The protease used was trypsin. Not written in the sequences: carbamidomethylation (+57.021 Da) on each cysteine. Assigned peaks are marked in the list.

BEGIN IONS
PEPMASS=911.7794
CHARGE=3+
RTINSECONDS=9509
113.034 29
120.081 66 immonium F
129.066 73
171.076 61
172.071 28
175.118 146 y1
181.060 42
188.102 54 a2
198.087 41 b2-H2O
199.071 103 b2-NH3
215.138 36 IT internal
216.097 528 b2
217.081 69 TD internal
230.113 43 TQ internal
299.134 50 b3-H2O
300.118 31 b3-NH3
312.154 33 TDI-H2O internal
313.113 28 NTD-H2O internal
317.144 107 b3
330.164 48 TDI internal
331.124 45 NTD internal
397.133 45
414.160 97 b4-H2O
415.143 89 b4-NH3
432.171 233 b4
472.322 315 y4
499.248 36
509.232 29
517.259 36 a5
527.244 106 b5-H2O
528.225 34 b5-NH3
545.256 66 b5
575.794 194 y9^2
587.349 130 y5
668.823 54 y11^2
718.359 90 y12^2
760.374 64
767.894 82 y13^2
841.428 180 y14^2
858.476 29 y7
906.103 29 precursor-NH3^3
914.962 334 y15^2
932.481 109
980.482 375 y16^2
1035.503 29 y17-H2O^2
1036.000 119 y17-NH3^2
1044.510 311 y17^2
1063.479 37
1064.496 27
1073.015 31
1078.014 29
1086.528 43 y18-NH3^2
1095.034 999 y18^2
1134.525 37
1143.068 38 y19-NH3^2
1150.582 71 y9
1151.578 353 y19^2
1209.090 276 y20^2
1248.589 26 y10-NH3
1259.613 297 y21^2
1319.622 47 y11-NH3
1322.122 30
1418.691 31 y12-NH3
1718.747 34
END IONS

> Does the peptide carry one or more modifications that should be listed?
No reportable modification.

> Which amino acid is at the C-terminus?
Arginine (R)

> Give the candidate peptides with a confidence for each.
TNTDITQMFFVVADYERDDALLR
Confidence: confident, 99%

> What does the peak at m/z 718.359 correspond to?
The ion at m/z 718.359 is y12^2, corresponding to the last 12 residues (VADYERDDALLR), charge 2+.

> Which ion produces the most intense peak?
The peak at m/z 1095.034 comes from y18^2, that is, the last 18 residues (TQMFFVVADYERDDALLR), charge 2+.

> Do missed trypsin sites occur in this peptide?
1, located after R17.